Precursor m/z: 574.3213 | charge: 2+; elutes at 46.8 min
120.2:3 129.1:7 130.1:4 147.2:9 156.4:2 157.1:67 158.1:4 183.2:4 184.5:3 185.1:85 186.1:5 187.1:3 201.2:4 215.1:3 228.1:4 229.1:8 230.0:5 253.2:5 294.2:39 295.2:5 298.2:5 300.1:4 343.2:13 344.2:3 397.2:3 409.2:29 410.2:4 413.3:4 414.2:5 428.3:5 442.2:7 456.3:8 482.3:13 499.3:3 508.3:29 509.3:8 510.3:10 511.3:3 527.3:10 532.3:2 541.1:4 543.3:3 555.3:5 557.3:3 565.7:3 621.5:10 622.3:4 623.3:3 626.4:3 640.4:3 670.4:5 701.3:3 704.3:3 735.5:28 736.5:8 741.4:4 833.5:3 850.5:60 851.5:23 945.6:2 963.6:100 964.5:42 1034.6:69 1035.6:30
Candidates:
* IALDNIVDFK: 0.99
Error: -0.4 ppm; Matched intensity: 81%; Bonds covered: 9 of 9; Taxon: Ruminiclostridium cellulolyticum; Measured neutral mass: 1146.628 Da; Residues the ladder does not order: none
Fragment assignments:
120.2 3 F immonium
129.1 7 y1-H2O
130.1 4 unassigned
147.2 9 y1
156.4 2 unassigned
157.1 67 a2
158.1 4 unassigned
183.2 4 unassigned
184.5 3 unassigned
185.1 85 b2
186.1 5 unassigned
187.1 3 unassigned
201.2 4 unassigned
215.1 3 unassigned
228.1 4 unassigned
229.1 8 unassigned
230.0 5 unassigned
253.2 5 unassigned
294.2 39 y2
295.2 5 unassigned
298.2 5 b3
300.1 4 unassigned
343.2 13 unassigned
344.2 3 unassigned
397.2 3 unassigned
409.2 29 y3
410.2 4 y3 13C
413.3 4 b4
414.2 5 unassigned
428.3 5 unassigned
442.2 7 unassigned
456.3 8 unassigned
482.3 13 y8++
499.3 3 unassigned
508.3 29 y4
509.3 8 unassigned
510.3 10 b5-NH3
511.3 3 b5-NH3 13C
527.3 10 b5
532.3 2 unassigned
541.1 4 unassigned
543.3 3 unassigned
555.3 5 unassigned
557.3 3 unassigned
565.7 3 unassigned
621.5 10 y5
622.3 4 unassigned
623.3 3 unassigned
626.4 3 unassigned
640.4 3 b6
670.4 5 unassigned
701.3 3 unassigned
704.3 3 unassigned
735.5 28 y6
736.5 8 y6 13C
741.4 4 unassigned
833.5 3 y7-NH3
850.5 60 y7
851.5 23 y7 13C
945.6 2 y8-H2O
963.6 100 y8
964.5 42 y8 13C
1034.6 69 y9
1035.6 30 y9 13C

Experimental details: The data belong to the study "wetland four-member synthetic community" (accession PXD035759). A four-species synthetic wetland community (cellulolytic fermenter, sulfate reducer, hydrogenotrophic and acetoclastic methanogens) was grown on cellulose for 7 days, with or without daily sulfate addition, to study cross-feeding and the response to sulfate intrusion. Enzyme used for proteolysis: trypsin. The mass spectrometer used was LTQ Orbitrap Elite, with HCD as the fragmentation method. Expect fragment mass errors of up to 0.5 m/z.